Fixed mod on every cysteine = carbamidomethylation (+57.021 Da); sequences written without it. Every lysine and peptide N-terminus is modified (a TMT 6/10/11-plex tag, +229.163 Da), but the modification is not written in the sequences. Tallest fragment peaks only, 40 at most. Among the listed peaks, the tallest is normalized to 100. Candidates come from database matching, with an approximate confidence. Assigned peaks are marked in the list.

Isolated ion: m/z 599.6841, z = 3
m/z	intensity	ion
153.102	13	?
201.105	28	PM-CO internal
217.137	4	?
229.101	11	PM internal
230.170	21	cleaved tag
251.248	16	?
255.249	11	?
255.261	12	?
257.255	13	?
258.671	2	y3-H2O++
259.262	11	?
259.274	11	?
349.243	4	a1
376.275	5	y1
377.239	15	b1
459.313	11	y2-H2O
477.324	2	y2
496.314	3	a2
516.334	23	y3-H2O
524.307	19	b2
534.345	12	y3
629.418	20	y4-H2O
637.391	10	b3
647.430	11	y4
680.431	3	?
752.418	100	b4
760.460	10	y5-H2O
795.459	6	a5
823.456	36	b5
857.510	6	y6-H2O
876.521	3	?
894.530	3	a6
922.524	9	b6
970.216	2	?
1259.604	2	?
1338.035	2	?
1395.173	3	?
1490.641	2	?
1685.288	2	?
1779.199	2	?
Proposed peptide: FFLDAVPMLGTK
Est. probability: 99%
Modified residues: only the fixed ones; Theoretical neutral mass: 1796.0312 Da; Precursor error: -0.4 ppm; Cleavages seen: 10 of 11; Order not shown by the fragments: P7-M8

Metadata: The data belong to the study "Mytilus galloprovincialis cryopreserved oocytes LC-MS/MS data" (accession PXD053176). The specimen is from Mytilus galloprovincialis. Recorded for this sample: material: oocytes; multiplexed conditions: seawater control, DMSO 1.5 M, ethylene glycol 1.5 M, each cryoprotectant with flash freezing or monitored slow freezing; fraction: 8. The protease used was trypsin. Instrument of acquisition: LTQ Orbitrap Elite.